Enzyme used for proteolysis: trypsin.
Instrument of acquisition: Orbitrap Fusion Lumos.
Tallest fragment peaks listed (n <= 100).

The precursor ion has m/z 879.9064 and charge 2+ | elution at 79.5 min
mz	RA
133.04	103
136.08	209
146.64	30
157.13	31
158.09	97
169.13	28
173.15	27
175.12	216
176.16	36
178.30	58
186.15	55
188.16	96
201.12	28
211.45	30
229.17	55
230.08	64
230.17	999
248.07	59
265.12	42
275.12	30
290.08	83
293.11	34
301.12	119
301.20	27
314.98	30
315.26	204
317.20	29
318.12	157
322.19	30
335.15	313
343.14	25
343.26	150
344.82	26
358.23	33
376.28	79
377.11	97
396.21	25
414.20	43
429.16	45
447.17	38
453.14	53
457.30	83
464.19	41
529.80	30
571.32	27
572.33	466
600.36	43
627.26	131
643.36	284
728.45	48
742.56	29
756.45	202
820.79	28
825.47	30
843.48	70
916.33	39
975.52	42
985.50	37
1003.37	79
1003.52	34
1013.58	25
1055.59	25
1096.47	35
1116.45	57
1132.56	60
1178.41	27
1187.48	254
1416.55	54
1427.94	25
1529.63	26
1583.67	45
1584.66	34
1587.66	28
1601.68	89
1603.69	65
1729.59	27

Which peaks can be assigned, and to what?
133.04	immonium C(cam)
136.08	immonium Y
158.09	y_1-NH3
175.12	y_1
201.12	internal LS
230.08	internal ND
230.17	intact tag
248.07	internal SC[Carbamidomethyl]
265.12	internal EY-CO
290.08	internal C[Carbamidomethyl]E
293.11	internal EY
301.12	internal NDA
315.26	a_1
318.12	y_2-NH3
335.15	y_2
343.26	b_1
377.11	internal SC[Carbamidomethyl]E
414.20	internal NDAL
447.17	y_3-NH3
453.14	internal C[Carbamidomethyl]EY
457.30	b_2
464.19	y_3
572.33	b_3
627.26	y_4
643.36	b_4
728.45	a_5
756.45	b_5
825.47	b_6-H2O
843.48	b_6
916.33	y_6
975.52	a_7
985.50	b_7-H2O
1003.37	y_7
1003.52	b_7
1116.45	y_8
1132.56	b_8
1187.48	y_9
1416.55	y_11

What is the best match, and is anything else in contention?
[TMT6plex]-INDALSC[Carbamidomethyl]EYEC[Carbamidomethyl]R, 99%

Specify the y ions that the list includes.
y1, y2, y3, y4, y6, y7, y8, y9 and y11.

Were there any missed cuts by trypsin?
None.